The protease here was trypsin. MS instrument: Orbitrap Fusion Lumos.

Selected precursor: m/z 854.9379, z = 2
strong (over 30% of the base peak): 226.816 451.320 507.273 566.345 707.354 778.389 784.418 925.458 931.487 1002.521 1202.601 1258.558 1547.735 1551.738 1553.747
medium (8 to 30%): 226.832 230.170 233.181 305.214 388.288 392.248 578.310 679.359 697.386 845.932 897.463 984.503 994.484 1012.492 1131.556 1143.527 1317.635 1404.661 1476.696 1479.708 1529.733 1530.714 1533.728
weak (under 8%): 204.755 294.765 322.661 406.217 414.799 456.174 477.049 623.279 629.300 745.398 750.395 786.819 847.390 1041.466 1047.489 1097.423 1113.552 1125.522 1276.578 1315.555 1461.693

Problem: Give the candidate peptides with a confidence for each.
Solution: [TMTpro]-SDAEAFSMDK[TMTpro] - 0.99

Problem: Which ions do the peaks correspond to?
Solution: 305.214 -> intact tag | 392.248 -> b1 | 451.320 -> y1 | 507.273 -> b2 | 566.345 -> y2 | 578.310 -> b3 | 679.359 -> a4 | 697.386 -> y3 | 707.354 -> b4 | 750.395 -> a5 | 778.389 -> b5 | 784.418 -> y4 | 845.932 -> p-H2O++ | 897.463 -> a6 | 925.458 -> b6 | 931.487 -> y5 | 984.503 -> y6-H2O | 994.484 -> b7-H2O | 1002.521 -> y6 | 1012.492 -> b7 | 1113.552 -> y7-H2O | 1125.522 -> b8-H2O | 1131.556 -> y7 | 1143.527 -> b8 | 1202.601 -> y8 | 1258.558 -> b9 | 1317.635 -> y9

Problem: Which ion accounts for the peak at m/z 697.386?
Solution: Ion: y3. m/z: 697.386. Corresponds to the last 3 residues (MDK), charge 1+.

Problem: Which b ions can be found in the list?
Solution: b1, b2, b3, b4, b5, b6, b7, b8 and b9.